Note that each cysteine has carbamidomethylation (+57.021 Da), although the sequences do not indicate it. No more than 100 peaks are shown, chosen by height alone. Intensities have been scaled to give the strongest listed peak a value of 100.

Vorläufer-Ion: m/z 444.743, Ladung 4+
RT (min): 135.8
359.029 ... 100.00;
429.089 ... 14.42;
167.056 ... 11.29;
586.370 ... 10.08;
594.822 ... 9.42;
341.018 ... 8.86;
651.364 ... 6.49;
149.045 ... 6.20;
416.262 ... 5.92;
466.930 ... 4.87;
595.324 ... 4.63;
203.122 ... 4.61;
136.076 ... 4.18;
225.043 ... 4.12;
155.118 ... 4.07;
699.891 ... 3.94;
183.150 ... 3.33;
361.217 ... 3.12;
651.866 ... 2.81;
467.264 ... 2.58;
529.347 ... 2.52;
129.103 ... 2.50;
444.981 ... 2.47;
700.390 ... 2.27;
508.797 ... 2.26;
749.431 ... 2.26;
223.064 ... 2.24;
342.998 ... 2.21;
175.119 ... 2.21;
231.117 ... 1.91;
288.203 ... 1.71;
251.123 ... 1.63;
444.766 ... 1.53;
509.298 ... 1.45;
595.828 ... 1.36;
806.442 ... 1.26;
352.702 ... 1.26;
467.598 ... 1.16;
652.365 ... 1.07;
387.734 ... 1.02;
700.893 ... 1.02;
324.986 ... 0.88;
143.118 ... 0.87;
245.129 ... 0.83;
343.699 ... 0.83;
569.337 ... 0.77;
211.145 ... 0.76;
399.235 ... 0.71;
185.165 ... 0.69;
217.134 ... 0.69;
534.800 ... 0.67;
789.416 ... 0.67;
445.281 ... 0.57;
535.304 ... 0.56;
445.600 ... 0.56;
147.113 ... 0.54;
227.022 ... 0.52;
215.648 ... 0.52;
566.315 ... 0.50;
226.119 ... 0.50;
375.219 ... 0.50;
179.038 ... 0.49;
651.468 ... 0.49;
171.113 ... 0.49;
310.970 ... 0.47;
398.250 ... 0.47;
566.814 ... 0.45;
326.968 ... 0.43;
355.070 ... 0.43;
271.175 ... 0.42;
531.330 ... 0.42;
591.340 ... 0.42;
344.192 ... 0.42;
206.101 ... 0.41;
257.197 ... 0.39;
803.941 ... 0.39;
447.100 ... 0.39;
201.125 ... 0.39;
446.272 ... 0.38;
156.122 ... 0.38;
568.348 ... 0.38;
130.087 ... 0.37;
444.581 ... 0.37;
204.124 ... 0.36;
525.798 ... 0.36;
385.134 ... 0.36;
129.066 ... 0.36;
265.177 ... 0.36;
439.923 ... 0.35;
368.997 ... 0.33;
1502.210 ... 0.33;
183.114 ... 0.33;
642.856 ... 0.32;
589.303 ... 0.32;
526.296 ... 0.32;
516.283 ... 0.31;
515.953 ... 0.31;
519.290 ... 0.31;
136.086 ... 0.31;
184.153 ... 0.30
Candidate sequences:
1. VMFPIGDIEKSEVRR	high
Formula: C78H130N22O23S
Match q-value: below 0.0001
Source protein: tRNA-specific 2-thiouridylase MnmA (mnmA, Q931Q6)
Protein positions: 166-180
Species: Staphylococcus aureus
Peak identities: 594.82 [y10^2] | 651.36 [y11^2] | 466.93 [y12^3] | 595.32 [y10^2 isotope] | 203.12 [a2] | 699.89 [y12^2] | 651.87 [y11^2 isotope] | 467.26 [y12^3 isotope] | 700.39 [y12^2 isotope] | 508.80 [y8^2] | 175.12 [y1] | 231.12 [b2] | 509.30 [y8^2 isotope] | 595.83 [y10^2 2nd isotope] | 467.60 [y12^3 2nd isotope] | 652.37 [y11^2 2nd isotope] | 387.73 [y6^2] | 700.89 [y12^2 2nd isotope] | 215.65 [y3^2] | 566.32 [y9^2] | 566.81 [y9^2 isotope] | 204.12 [a2 isotope] | 642.86 [y11-NH3^2] | 516.28 [y13^3 isotope] | 515.95 [y13^3]
Likely co-fragmented peptide: KKLSEYGLQLR/3 at m/z 445.60, with 257.20 [b2] | 288.20 [y2] | 416.26 [y3] | 529.35 [y4] | 586.37 [y5] | 749.43 [y6] | 806.44 [b7]

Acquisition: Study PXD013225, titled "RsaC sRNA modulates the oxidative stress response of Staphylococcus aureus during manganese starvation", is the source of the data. The sample was obtained from Staphylococcus aureus. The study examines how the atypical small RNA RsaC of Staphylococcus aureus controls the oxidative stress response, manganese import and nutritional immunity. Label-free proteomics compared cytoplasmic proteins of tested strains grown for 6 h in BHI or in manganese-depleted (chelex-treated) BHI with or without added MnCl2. Sample details: material: cytoplasmic proteins; method: label-free nanoLC-MS/MS. Protease used: trypsin.